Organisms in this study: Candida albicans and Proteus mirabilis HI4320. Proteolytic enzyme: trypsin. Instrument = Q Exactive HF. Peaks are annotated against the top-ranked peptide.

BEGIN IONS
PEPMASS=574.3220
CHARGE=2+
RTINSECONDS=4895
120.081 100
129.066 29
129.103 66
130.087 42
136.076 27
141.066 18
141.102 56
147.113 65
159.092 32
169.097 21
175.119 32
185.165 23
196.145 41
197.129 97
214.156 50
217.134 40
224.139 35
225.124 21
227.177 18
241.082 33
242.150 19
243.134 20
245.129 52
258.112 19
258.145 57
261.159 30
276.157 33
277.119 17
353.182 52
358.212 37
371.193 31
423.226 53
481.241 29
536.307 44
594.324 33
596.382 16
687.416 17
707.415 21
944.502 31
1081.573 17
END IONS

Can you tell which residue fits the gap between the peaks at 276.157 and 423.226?
Difference 147.069, in line with phenylalanine (F) (residue mass 147.068).

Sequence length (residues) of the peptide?
Residues: 9.

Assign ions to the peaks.
147.113 (y1+ +K), 276.157 (y2+ +E), 423.226 (y3+ +F), 536.307 (y4+ +L), 242.150 (b2+ +QL), 129.103 (y1-H2O+), 130.087 (y1-NH3+), 258.145 (y2-H2O+), 224.139 (b2-H2O+), 225.124 (b2-NH3+), 353.182 (b3-NH3+), 481.241 (b4-H2O+), 594.324 (b5-H2O+), 707.415 (b6-H2O+), 214.156 (a2+), 227.177 (int. IL), 243.134 (int. EI), 258.112 (int. QE), 261.159 (int. LF), 277.119 (int. FE), 371.193 (int. LQE), 120.081 (imm F)

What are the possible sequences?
{"QLQEILFEK": 0.99}